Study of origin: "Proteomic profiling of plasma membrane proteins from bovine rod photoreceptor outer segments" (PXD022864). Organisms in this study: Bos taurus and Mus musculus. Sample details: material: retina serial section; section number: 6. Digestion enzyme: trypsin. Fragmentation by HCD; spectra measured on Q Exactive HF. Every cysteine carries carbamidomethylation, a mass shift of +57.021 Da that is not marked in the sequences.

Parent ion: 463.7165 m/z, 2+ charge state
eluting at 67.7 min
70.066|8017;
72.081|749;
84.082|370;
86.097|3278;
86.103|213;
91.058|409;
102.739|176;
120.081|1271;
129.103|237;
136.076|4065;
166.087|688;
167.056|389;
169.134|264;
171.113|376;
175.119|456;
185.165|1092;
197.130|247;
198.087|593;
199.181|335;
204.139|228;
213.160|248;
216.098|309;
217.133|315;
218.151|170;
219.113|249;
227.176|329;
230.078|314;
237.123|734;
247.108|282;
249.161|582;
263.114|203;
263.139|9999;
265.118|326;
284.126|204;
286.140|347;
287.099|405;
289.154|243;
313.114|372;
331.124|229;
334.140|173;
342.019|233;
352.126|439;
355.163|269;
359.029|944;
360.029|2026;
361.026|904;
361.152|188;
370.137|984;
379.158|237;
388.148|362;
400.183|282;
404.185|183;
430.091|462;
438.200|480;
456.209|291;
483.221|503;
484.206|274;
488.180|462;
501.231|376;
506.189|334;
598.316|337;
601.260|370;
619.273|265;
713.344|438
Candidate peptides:
#1 LGDNTYPF (98%)
Precursor error: +0.3 ppm; Intensity explained: 65%; Cleavages seen: 6 of 7; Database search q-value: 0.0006; Protein's organism: Mus musculus; Termini: one end was not made by the enzyme
Interpreted peaks: {"Imm-P": 70.066, "Imm-L/I": 86.097, "Imm-F": 120.081, "Imm-Y": 136.076, "y1": 166.087, "b2": 171.113, "int. NT-H2O": 198.087, "int. NT": 216.098, "int. DN": 230.078, "int. TY-CO": 237.123, "int. TY-H2O": 247.108, "y2": 263.139, "int. TY": 265.118, "b3": 286.140, "int. GDN": 287.099, "int. DNT-H2O": 313.114, "int. DNT": 331.124, "int. GDNT": 388.148, "b4": 400.183, "b5-H2O": 483.221, "b5-NH3": 484.206, "b5": 501.231}